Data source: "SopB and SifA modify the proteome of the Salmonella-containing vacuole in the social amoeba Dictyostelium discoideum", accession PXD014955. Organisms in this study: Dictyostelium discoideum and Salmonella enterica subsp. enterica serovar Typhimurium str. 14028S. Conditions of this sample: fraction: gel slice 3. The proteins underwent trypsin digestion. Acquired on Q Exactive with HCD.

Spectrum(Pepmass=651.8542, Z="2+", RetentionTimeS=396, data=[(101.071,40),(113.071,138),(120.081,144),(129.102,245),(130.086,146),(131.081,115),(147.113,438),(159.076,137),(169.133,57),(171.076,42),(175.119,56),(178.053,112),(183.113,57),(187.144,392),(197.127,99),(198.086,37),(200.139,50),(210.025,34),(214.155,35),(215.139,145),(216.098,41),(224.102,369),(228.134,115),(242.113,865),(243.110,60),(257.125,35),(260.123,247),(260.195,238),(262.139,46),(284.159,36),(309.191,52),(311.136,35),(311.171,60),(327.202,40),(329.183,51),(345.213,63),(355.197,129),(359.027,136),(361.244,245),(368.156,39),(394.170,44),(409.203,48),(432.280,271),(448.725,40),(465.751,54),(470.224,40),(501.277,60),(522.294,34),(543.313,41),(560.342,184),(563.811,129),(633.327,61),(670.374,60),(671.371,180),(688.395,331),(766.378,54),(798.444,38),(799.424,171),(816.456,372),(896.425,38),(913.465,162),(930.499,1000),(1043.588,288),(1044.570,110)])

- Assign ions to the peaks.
  y1 = 147.113; y2 = 260.195; y3 = 361.244; y4 = 432.280; y5 = 560.342; y6 = 688.395; y7 = 816.456; y8 = 930.499; y8++ = 465.751; y9 = 1043.588; y9++ = 522.294; b2 = 159.076; b3 = 260.123; y1-H2O = 129.102; y1-NH3 = 130.086; y5-NH3 = 543.313; y6-NH3 = 671.371; y7-H2O = 798.444; y7-NH3 = 799.424; y8-NH3 = 913.465; y10-H2O++ = 563.811; b3-H2O = 242.113; b4-H2O = 355.197; b5-NH3 = 470.224; a2 = 131.081; internal-TL-CO = 187.144; internal-TL-H2O = 197.127; internal-LN-CO = 200.139; internal-TL = 215.139; internal-LN = 228.134; internal-NQ = 243.110; internal-QQ = 257.125; internal-TLN-H2O = 311.171; internal-TLN = 329.183; imm(Q) = 101.071

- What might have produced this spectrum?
  ASTLNQQQATLK - 0.99

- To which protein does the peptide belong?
  Myosin-I heavy chain (myoI, Q9U1M8, Dictyostelium discoideum), residues 1870 to 1881.

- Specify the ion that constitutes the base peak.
  It is y8 at m/z 930.499: the last 8 residues (NQQQATLK), charge 1+.

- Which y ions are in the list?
  y1, y2, y3, y4, y5, y6, y7, y8 and y9.